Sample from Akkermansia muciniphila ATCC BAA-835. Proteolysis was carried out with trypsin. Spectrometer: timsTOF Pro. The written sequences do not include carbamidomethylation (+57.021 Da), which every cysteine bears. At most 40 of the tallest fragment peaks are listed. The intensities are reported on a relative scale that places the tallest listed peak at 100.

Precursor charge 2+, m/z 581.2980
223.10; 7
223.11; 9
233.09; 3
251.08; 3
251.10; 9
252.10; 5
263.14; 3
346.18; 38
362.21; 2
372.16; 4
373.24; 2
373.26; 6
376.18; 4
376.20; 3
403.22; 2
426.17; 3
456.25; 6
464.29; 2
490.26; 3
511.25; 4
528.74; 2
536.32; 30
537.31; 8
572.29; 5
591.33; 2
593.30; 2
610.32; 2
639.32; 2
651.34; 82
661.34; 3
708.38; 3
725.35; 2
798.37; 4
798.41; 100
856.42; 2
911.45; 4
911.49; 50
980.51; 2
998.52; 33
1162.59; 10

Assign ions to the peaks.
373.26 -> y3 | 536.32 -> y4 | 651.34 -> y5 | 798.41 -> y6 | 911.49 -> y7 | 456.25 -> y7²⁺ | 998.52 -> y8 | 251.10 -> b2 | 511.25 -> b4 | 980.51 -> y8-H2O | 346.18 -> b3-H2O | 223.11 -> a2 | 572.29 -> precursor-H2O²⁺ | 362.21 -> int. YVV | 376.18 -> int. LFD

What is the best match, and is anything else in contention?
YSLFDYVVR
Confidence: 99%

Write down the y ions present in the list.
y3, y4, y5, y6, y7 and y8.

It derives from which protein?
Biotin/lipoyl attachment domain-containing protein (Amuc_0947, B2UQP4), residues 190 to 198.

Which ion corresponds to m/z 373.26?
The peak at m/z 373.26 comes from y3, that is, the last 3 residues (VVR), charge 1+.